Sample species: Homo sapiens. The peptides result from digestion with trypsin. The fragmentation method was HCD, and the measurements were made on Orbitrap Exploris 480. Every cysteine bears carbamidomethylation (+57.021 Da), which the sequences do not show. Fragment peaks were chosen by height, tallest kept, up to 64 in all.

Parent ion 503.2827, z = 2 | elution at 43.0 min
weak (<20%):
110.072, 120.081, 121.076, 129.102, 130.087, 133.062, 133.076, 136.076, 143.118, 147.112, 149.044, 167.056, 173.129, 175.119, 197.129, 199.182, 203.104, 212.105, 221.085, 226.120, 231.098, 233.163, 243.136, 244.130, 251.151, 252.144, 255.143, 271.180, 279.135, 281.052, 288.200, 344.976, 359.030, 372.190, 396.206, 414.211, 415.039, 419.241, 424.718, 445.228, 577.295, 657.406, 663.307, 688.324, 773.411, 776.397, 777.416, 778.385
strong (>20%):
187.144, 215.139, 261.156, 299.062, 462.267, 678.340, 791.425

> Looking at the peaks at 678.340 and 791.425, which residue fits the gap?
Measured gap 113.085 versus residue mass 113.084: a match to leucine or isoleucine (L/I).

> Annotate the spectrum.
y1 (175.119), y2 (288.200), y4 (462.267), y5 (577.295), y6 (678.340), y7 (791.425), b2 (215.139), y2-NH3 (271.180), y7-H2O (773.411), b2-H2O (197.129), a2 (187.144)

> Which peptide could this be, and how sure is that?
TLLTDSSIR (very strong)

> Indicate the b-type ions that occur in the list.
b2.